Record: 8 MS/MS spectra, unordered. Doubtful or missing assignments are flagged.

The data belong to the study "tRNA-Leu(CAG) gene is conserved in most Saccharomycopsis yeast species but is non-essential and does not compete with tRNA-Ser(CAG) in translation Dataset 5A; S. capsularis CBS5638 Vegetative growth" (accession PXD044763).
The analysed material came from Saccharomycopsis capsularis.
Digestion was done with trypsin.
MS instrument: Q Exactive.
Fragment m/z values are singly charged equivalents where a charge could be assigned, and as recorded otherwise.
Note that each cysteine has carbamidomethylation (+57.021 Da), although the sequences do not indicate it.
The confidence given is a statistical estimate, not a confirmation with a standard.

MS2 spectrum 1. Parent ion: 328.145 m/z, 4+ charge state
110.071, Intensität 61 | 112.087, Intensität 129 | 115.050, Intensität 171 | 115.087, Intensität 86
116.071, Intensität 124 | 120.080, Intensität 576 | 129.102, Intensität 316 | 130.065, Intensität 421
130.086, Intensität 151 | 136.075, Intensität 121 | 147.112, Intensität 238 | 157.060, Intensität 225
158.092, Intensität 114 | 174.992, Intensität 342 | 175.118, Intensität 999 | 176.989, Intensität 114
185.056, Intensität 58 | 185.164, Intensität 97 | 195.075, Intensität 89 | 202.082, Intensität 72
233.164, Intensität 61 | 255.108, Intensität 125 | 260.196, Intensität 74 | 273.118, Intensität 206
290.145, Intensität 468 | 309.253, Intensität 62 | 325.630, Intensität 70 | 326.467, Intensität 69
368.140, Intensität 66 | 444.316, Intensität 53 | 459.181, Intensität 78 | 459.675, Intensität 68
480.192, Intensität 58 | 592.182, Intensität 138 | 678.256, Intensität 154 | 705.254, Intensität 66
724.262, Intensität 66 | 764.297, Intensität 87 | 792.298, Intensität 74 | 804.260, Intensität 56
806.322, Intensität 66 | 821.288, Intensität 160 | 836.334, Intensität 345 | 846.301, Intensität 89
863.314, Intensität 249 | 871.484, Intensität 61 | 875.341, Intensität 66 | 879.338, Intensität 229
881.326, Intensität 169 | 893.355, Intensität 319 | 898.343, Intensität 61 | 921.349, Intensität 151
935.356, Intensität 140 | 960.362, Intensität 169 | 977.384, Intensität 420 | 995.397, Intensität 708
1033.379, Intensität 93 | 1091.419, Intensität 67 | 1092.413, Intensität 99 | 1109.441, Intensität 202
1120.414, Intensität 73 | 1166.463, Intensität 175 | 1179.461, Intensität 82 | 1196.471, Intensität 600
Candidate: none found
Observed mass: 1308.551 Da

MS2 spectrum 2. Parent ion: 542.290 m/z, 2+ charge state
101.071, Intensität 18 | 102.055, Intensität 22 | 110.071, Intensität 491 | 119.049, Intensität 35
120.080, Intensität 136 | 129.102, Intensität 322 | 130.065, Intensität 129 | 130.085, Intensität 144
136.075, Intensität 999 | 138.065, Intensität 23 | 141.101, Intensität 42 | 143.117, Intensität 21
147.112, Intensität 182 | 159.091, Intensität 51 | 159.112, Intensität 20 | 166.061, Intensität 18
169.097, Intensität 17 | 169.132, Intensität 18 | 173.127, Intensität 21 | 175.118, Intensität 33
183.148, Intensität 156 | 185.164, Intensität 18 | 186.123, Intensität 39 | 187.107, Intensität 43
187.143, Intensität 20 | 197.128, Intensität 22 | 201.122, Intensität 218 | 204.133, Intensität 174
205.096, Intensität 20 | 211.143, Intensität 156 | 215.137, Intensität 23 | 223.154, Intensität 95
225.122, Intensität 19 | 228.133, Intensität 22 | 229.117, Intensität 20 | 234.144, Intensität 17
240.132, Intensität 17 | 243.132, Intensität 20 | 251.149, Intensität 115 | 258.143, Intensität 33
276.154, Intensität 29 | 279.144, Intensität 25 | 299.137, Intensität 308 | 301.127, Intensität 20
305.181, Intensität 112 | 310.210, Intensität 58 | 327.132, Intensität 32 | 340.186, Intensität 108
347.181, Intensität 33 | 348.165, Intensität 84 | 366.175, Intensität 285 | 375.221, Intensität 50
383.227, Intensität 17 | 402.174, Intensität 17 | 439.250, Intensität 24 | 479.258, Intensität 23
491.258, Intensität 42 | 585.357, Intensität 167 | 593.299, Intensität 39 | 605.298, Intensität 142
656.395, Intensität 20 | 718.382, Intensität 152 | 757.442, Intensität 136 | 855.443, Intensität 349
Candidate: N(+0.98)IHINWTGK
Conf.: 75%
Other possibilities: NIHINWTGK as its M+1 isotope 10%
The 1 Da shift has two readings: isotope or deamidation.
Observed mass: 1082.565 Da
Assigned peaks under the best match: 110.071 imm(H) | 855.443 y7 | 129.102 y1-18 | 366.175 b3 | 201.122 a2 | 147.112 y1 | 204.133 y2 | 718.382 y6 | 130.085 y1-17 | 605.298 y5 | 251.149 internal IH | 305.181 y3 | 223.154 internal IH-28 | 348.165 b3-18 | 159.091 imm(W) | 187.107 y2-17 | 491.258 y4 | 593.299 b5 | 186.123 y2-18 | 479.258 b4 | 228.133 internal IN | 301.127 internal NW | 229.117 b2 | 402.174 internal NWT | 240.132 b4^2

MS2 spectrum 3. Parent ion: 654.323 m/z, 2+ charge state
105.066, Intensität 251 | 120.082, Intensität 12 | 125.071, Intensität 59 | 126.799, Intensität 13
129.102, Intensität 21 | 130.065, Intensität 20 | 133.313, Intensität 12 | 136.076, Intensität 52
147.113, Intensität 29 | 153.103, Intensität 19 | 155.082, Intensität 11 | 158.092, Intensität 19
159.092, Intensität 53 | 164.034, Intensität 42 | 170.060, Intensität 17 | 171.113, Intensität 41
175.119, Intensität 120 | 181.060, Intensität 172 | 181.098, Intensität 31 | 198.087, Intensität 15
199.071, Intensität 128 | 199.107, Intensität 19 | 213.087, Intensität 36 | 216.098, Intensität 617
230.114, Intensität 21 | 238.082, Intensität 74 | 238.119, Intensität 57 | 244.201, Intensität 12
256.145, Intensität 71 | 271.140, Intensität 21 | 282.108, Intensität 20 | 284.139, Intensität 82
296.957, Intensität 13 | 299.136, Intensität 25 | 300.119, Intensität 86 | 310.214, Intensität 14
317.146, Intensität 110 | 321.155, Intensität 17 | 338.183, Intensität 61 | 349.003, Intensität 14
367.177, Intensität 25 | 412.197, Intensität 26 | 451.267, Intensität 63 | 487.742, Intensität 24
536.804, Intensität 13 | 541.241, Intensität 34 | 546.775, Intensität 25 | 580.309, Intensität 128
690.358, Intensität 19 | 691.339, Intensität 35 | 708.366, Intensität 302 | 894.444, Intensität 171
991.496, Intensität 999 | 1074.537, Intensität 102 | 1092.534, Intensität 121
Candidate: SQTPWQEIYR
Conf.: 99%
PTMs: none | Molecular formula: C59H86N16O18 | Bonds covered: 8 of 9 | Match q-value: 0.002 | Observed mass: 1306.631 Da | Order not shown by the fragments: S1-Q2
Assigned peaks: 991.496 y7 | 216.098 b2 | 708.366 y5 | 894.444 y6 | 199.071 b2-17 | 580.309 y4 | 1092.534 y8 | 175.119 y1 | 317.146 b3 | 1074.537 y8-18 | 300.119 b3-17 | 284.139 internal PW | 256.145 internal PW-28 | 451.267 y3 | 338.183 y2 | 159.092 imm(W) | 136.076 imm(Y) | 171.113 internal TP-28 | 691.339 y5-17 | 541.241 internal PWQE | 181.098 internal TP-18 | 412.197 internal PWQ | 546.775 y8^2 | 299.136 b3-18 | 487.742 y7-17^2 | 230.114 internal QT | 690.358 y5-18 | 199.107 internal TP | 158.092 y1-17 | 321.155 y2-17 | 198.087 b2-18

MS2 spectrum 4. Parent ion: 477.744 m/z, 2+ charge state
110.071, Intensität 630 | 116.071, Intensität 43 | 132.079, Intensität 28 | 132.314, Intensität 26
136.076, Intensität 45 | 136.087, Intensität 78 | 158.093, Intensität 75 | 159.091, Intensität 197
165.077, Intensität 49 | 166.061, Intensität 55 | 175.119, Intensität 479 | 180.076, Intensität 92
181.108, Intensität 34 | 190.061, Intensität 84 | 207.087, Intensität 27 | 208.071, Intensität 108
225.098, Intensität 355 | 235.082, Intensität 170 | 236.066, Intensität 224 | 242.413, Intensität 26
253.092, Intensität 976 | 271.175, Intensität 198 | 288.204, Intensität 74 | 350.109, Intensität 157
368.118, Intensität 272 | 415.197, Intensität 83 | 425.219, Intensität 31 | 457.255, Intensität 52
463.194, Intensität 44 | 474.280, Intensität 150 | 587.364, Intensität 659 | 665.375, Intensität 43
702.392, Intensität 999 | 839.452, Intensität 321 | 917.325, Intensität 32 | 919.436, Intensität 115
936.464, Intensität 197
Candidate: DHDIWIR
Conf.: 99%
PTMs: none | Molecular formula: C43H63N13O12 | Bonds covered: 6 of 6 | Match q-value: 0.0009 | Observed mass: 953.473 Da | Order not shown by the fragments: none
Assigned peaks: 702.392 y5 | 253.092 b2 | 587.364 y4 | 110.071 imm(H) | 175.119 y1 | 225.098 a2 | 839.452 y6 | 368.118 b3 | 271.175 y2-17 | 159.091 imm(W) | 235.082 b2-18 | 350.109 b3-18 | 474.280 y3 | 415.197 internal DIW | 158.093 y1-17 | 288.204 y2 | 457.255 y3-17 | 463.194 b4-18

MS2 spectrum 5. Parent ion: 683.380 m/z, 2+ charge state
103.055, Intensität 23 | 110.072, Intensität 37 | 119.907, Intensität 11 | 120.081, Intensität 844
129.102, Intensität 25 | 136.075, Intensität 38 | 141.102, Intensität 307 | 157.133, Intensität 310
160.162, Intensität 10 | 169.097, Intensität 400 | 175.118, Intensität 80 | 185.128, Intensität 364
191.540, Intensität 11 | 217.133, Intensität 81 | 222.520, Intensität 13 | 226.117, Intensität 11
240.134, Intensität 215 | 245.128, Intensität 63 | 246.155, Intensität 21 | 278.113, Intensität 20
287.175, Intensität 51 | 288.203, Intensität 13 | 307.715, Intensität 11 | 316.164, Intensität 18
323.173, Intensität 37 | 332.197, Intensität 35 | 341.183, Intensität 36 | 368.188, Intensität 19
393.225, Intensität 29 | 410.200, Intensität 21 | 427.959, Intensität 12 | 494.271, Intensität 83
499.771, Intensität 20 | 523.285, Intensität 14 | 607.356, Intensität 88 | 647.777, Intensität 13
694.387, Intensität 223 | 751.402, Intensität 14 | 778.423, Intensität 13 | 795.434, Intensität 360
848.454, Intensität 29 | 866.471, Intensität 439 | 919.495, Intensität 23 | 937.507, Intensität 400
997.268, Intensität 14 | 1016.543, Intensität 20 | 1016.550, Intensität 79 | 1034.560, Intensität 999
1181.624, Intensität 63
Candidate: no reliable match
Observed mass: 1364.745 Da

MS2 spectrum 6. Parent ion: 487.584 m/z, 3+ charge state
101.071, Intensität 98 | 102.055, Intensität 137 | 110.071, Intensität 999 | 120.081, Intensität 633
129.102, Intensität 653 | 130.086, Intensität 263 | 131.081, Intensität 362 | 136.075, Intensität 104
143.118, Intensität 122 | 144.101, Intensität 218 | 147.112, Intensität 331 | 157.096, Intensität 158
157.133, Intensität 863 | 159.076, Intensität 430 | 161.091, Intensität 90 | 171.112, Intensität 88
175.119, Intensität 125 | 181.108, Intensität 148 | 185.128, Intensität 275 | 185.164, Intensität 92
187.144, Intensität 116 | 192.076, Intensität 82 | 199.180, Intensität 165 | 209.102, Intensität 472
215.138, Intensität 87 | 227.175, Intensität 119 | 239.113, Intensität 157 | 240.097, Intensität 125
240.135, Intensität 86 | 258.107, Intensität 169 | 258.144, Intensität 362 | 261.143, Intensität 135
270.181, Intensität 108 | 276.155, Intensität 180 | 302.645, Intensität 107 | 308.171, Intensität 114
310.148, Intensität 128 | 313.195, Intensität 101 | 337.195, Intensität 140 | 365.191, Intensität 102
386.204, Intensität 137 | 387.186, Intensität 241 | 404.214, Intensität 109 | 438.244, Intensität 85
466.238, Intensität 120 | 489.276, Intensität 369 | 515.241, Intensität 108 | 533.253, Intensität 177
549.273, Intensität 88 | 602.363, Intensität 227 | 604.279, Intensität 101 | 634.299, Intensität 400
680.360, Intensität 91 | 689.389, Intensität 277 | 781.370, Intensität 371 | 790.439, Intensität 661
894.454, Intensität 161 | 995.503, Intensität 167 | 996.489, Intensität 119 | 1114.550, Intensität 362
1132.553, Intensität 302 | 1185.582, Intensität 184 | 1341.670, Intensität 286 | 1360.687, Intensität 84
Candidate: no peptide assigned
Observed mass: 1459.730 Da

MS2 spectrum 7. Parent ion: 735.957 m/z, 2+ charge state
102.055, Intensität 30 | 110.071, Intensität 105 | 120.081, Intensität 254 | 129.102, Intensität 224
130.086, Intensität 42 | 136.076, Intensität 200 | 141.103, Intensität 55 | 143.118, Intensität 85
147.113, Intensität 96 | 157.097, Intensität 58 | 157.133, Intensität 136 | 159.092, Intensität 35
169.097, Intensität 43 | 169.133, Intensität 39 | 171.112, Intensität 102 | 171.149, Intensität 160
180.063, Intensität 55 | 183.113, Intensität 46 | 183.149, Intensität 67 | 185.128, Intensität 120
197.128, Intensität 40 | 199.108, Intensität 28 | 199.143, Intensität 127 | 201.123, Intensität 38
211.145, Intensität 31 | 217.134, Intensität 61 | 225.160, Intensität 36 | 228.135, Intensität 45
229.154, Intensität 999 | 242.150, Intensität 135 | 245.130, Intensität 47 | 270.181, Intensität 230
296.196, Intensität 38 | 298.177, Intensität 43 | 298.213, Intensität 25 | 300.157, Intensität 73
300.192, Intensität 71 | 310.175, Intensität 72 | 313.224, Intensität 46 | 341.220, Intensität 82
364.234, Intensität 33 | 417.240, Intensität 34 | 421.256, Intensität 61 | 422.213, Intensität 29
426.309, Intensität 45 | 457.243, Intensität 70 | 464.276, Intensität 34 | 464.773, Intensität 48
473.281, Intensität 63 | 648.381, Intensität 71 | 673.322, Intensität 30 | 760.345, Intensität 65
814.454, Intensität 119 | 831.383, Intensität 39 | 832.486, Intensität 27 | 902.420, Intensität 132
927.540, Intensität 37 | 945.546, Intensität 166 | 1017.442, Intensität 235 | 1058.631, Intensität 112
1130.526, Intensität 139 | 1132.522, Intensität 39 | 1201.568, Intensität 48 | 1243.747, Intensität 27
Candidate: ILHGINPSLILAPL
Conf.: 99%
PTMs: none | Molecular formula: C70H119N17O17 | Bonds covered: 7 of 13 | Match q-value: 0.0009 | Observed mass: 1469.899 Da | Order not shown by the fragments: I1-H3, I5-N6, P7-L9, P13-L14
Assigned peaks: 229.154 y2 | 945.546 b9 | 814.454 b8-18 | 1058.631 b10 | 110.071 imm(H) | 300.192 y3 | 648.381 b6 | 473.281 b9^2 | 421.256 b4 | 298.177 internal PSL | 927.540 b9-18 | 464.276 b9-18^2 | 364.234 b3 | 211.145 y2-18 | 422.213 internal HGIN | 298.213 internal ILA

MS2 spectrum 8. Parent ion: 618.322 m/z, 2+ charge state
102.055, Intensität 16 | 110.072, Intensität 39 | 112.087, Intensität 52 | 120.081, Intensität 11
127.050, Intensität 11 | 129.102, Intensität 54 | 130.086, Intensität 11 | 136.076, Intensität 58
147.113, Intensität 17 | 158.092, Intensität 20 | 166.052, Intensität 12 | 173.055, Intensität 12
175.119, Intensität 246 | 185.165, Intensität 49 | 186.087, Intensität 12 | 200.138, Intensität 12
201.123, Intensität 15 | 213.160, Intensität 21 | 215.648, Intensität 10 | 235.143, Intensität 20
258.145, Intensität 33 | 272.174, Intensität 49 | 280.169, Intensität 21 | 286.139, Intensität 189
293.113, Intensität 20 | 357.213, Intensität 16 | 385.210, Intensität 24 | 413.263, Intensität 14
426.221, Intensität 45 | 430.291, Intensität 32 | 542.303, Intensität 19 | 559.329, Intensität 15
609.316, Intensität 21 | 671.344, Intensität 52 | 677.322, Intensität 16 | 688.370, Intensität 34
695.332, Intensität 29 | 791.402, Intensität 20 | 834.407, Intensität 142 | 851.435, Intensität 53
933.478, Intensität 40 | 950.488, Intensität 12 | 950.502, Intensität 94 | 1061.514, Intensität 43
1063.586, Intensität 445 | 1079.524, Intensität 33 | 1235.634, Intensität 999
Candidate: GDIVFE(+14.02)ETRR
Conf.: 15%
Other possibilities: GDIVFEE(+14.02)TRR 15%; GDIVFEETR(+14.02)R 10%
Localization is not certain.
Observed mass: 1234.629 Da
Assigned peaks under the best match: 1235.634 parent | 1063.586 y8 | 175.119 y1 | 286.139 b3 | 834.407 y6-17 | 950.502 y7 | 851.435 y6 | 112.087 imm(R-17) | 185.165 internal IV-28 | 426.221 y6^2 | 1061.514 b9 | 933.478 y7-17 | 258.145 a3 | 385.210 b4 | 213.160 internal IV | 609.316 parent-18^2 | 158.092 y1-17 | 102.055 imm(E) | 357.213 a4 | 173.055 b2 | 120.081 imm(F)